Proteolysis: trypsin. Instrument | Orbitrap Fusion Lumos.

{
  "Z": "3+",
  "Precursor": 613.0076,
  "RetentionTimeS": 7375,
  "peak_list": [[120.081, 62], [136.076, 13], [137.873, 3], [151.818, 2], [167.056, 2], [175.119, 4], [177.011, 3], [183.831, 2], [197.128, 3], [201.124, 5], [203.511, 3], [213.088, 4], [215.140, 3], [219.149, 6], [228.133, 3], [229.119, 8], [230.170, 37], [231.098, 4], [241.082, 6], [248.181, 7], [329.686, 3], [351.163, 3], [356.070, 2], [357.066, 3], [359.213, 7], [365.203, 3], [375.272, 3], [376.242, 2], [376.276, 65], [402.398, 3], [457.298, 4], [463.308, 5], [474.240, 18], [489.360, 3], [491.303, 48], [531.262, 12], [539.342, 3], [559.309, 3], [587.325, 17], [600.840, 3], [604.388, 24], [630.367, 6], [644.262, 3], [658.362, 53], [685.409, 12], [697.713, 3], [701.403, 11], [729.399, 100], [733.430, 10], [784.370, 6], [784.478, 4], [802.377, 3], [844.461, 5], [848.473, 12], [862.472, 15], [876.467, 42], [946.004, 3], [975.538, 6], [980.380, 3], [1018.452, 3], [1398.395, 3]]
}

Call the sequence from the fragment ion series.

The precursor has m/z 613.0076 and charge 3+, which gives a neutral mass of 1836.001 Da.

y ions, from the C-terminus, starting at water plus a proton (19.018):
y1 376.276: +357.258 = K(+229.16)
y2 491.303: +115.027 = D
y3 604.388: +113.085 = L/I
y4 733.430: +129.042 = E
y5 862.472: +129.042 = E
The gap from the last y ion to the whole peptide (MH+) is 974.54, which corresponds to an unresolved gap

b series, N-terminal end first, starting from the mass of a proton (1.007):
b1 359.213: +358.206 = E with the terminal +229.16
b2 474.240: +115.027 = D
b3 587.325: +113.085 = L/I
b4 658.362: +71.037 = A
b5 729.399: +71.037 = A
b6 876.467: +147.068 = F
b7 975.538: +99.071 = V

This spectrum was matched to [TMT6plex]-EDLAAFVEELDK[TMT6plex], which has a computed mass of 1835.992 Da. These steps cannot tell L from I.

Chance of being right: 0.99
Interpreted peaks: 729.40 [b5]; 376.28 [y1]; 120.08 [immonium F]; 658.36 [b4]; 491.30 [y2]; 876.47 [b6]; 230.17 [whole tag]; 604.39 [y3]; 474.24 [b2]; 587.33 [b3]; 862.47 [y5]; 848.47 [a6]; 701.40 [a5]; 733.43 [y4]; 229.12 [internal-DL]; 359.21 [b1]; 975.54 [b7]; 630.37 [a4]; 201.12 [internal-DL-CO]; 844.46 [y5-H2O]